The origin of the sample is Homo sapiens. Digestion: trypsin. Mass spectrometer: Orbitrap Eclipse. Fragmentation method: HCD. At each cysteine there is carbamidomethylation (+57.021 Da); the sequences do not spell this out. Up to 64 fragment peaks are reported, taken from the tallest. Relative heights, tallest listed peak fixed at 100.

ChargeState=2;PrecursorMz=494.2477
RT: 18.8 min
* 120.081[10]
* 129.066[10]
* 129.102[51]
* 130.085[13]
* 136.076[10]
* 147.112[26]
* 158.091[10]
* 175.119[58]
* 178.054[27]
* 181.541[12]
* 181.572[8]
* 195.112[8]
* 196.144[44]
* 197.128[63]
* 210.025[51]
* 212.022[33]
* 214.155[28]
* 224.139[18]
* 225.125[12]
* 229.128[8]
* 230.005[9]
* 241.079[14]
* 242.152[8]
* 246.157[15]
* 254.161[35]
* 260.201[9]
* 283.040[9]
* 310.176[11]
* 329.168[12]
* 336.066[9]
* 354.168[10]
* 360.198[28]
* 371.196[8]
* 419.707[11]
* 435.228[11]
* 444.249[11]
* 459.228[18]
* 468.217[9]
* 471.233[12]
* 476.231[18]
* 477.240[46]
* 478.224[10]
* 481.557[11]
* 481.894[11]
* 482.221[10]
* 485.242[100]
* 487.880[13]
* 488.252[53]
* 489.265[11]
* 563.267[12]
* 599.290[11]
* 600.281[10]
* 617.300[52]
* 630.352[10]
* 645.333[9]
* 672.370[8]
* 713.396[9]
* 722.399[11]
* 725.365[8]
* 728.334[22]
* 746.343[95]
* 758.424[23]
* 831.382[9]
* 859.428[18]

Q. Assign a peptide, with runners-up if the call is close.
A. QLEEQNAR
Est. probability: 99%

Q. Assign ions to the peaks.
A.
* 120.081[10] unassigned
* 129.066[10] unassigned
* 129.102[51] unassigned
* 130.085[13] unassigned
* 136.076[10] unassigned
* 147.112[26] unassigned
* 158.091[10] y1-17
* 175.119[58] y1
* 178.054[27] unassigned
* 181.541[12] unassigned
* 181.572[8] unassigned
* 195.112[8] unassigned
* 196.144[44] unassigned
* 197.128[63] unassigned
* 210.025[51] unassigned
* 212.022[33] unassigned
* 214.155[28] a2
* 224.139[18] b2-18
* 225.125[12] b2-17
* 229.128[8] y2-17
* 230.005[9] unassigned
* 241.079[14] unassigned
* 242.152[8] b2
* 246.157[15] y2
* 254.161[35] unassigned
* 260.201[9] unassigned
* 283.040[9] unassigned
* 310.176[11] unassigned
* 329.168[12] unassigned
* 336.066[9] unassigned
* 354.168[10] b3-17
* 360.198[28] y3
* 371.196[8] b3
* 419.707[11] unassigned
* 435.228[11] unassigned
* 444.249[11] unassigned
* 459.228[18] unassigned
* 468.217[9] unassigned
* 471.233[12] y4-17
* 476.231[18] unassigned
* 477.240[46] unassigned
* 478.224[10] unassigned
* 481.557[11] unassigned
* 481.894[11] unassigned
* 482.221[10] b4-18
* 485.242[100] prec-18^2+
* 487.880[13] unassigned
* 488.252[53] y4
* 489.265[11] unassigned
* 563.267[12] unassigned
* 599.290[11] y5-18
* 600.281[10] y5-17
* 617.300[52] y5
* 630.352[10] unassigned
* 645.333[9] unassigned
* 672.370[8] unassigned
* 713.396[9] unassigned
* 722.399[11] unassigned
* 725.365[8] unassigned
* 728.334[22] y6-18
* 746.343[95] y6
* 758.424[23] unassigned
* 831.382[9] unassigned
* 859.428[18] y7

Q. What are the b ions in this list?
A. b2 and b3.

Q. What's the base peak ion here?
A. Peak m/z 485.242 -> prec-18^2+: the whole peptide after loss of water.